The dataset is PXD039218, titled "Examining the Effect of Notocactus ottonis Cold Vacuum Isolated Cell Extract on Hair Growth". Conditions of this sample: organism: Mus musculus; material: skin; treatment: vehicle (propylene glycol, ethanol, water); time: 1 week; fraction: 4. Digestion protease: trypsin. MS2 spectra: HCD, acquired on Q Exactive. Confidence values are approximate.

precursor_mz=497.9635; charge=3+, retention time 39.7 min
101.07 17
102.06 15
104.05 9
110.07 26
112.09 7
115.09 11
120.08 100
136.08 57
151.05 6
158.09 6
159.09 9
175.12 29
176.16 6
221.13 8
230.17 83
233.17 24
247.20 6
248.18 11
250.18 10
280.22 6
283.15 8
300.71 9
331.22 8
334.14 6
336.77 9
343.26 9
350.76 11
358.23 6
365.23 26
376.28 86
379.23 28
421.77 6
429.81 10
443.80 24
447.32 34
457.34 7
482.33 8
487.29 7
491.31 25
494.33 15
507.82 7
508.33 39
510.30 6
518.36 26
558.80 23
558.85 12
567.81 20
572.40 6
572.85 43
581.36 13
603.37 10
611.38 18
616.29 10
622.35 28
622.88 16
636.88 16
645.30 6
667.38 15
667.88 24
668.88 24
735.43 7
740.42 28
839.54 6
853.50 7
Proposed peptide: [TMT6plex]-LREEIMDK[TMT6plex]
Estimated probability: 99%
Molecular formula: C59[13C]8H116N14[15N]2O19S | Calculated monoisotopic mass: 1490.8532 Da | Error: +10.3 ppm | Bond coverage: 6 of 7 | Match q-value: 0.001 | Source protein: Periplakin (Ppl, Q9R269) | Precursor neutral mass: 1490.869 Da
Ions assigned:
y1 376.28
cleaved tag 230.17
b4-NH3 740.42
b4++ 379.23
y3 622.35
y2 491.31
b7++ 558.80
b3-NH3 611.38
Imm-E 102.06
b2++ 250.18
b1 343.26
Imm-M 104.05
b2-NH3 482.33
Imm-R-NH3 112.09
b5-NH3 853.50
y4 735.43